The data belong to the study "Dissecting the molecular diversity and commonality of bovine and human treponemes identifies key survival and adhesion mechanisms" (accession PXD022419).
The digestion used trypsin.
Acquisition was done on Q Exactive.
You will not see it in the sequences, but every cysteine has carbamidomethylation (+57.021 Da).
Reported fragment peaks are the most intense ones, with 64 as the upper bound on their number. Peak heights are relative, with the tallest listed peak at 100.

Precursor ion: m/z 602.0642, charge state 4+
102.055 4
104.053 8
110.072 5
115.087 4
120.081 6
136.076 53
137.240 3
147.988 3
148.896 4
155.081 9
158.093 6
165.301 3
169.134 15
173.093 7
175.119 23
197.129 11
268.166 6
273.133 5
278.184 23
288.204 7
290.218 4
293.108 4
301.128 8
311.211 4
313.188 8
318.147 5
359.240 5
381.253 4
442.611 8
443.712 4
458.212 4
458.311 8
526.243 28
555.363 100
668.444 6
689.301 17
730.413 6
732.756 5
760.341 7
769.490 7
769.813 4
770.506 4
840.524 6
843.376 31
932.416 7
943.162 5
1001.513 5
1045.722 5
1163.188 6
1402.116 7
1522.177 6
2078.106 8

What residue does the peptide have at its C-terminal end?
The residue is arginine (R).

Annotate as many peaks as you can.
175.119 (y(1)), 288.204 (y(2)), 359.240 (y(3)), 458.311 (y(4)), 555.363 (y(5)), 278.184 (y(5)(2+)), 668.444 (y(6)), 769.490 (y(7)), 840.524 (y(8)), 301.128 (b(2)), 526.243 (b(5)), 689.301 (b(6)), 760.341 (b(7)), 932.416 (b(9)), 158.093 (y(1)-17), 843.376 (b(8)-18), 273.133 (a(2)), 155.081 (int. GP), 169.134 (int. PV-28), 173.093 (int. AT), 197.129 (int. PV), 268.166 (int. PVA), 318.147 (int. YGP), 104.053 (imm M), 110.072 (imm H), 136.076 (imm Y)

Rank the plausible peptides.
HYGPAYATAVGTMSSAATLPVALR
P(correct): 99%